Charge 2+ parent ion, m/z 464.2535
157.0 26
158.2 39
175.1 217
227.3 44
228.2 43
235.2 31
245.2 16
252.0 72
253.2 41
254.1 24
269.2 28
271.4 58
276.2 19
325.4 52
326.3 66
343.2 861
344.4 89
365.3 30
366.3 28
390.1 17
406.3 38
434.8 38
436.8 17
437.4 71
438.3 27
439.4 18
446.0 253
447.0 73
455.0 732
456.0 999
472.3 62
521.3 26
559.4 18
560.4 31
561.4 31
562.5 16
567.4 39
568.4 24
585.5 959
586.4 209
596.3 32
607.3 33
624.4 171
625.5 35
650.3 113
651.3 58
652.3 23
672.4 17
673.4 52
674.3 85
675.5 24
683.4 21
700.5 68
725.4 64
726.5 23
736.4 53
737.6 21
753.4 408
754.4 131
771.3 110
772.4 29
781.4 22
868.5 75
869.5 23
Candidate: RADLPAER
ID confidence: confident
Chemical formula: C38H66N14O13 | Calculated mass: 926.4934 Da | Error: -1.0 ppm | Intensity explained: 59% | Order not shown by the fragments: P5-A6
Peak labels:
585.5: y5
343.2: b3
455.0: prec-H2O++
753.4: b7
175.1: y1
586.4: y5 isotope
624.4: b6
771.3: y7
700.5: y6
326.3: b3-NH3
725.4: a7
472.3: y4
736.4: b7-NH3
567.4: y5-H2O
158.2: y1-NH3
625.5: b6 isotope
607.3: b6-NH3
772.4: y7 isotope
737.6: b7-NH3 isotope
683.4: y6-NH3

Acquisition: The sample under study is from Oryza sativa. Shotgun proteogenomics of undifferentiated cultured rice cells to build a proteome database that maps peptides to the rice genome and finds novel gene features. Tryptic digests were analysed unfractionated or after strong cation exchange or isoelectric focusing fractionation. Experimental condition: material: undifferentiated cultured cells; extract: tryptic digest. The protease here was trypsin. Note that the instrument was LTQ Orbitrap. MS2 resolution: low (0.5 m/z tolerance).